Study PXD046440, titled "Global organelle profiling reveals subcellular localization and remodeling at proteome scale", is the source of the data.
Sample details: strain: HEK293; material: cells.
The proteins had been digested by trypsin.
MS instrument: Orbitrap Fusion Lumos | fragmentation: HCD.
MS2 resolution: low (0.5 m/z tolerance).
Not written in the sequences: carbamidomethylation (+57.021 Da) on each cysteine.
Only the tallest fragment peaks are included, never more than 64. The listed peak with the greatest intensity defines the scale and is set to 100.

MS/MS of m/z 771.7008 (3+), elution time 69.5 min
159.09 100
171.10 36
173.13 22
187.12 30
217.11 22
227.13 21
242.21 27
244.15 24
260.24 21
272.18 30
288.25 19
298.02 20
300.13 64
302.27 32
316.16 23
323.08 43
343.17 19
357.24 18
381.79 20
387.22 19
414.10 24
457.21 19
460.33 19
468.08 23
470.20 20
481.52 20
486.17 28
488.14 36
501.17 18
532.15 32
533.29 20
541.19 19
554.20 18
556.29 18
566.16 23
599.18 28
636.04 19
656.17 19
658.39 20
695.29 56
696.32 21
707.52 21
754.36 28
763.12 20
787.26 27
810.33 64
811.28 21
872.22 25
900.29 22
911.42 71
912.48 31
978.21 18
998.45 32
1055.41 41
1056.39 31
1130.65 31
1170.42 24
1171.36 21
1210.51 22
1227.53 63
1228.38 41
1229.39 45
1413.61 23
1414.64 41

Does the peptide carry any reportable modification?
No, nothing to report.

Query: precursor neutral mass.
In daltons, 2312.081, from (m/z − 1.00728) × 3.

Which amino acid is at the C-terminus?
K (lysine).

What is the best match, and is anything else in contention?
- GLEWLGMIWGDGSTDYNSALK: 99%

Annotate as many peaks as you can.
y_2 = 260.24 | y_5 = 532.15 | y_6 = 695.29 | y_7 = 810.33 | y_8 = 911.42 | y_9 = 998.45 | y_10 = 1055.41 | y_11 = 1170.42 | y_12 = 1227.53 | y_13 = 1413.61 | y_13^2 = 707.52 | b_2 = 171.10 | b_3 = 300.13 | b_4 = 486.17 | b_5 = 599.18 | b_6 = 656.17 | b_7 = 787.26 | b_8 = 900.29 | b_12^2 = 658.39 | y_2-H2O = 242.21 | y_12-NH3 = 1210.51 | b_4-H2O = 468.08 | a_3 = 272.18 | Imm-W = 159.09 | y_6 iso1 = 696.32 | y_7 iso1 = 811.28 | y_8 iso1 = 912.48 | y_10 iso1 = 1056.39 | y_11 iso1 = 1171.36 | y_12 iso1 = 1228.38

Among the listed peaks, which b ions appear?
b2, b3, b4, b5, b6, b7, b8 and b12.

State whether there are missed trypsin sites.
No missed sites.

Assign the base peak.
Peak at m/z 159.09, assigned Imm-W: the immonium ion of tryptophan.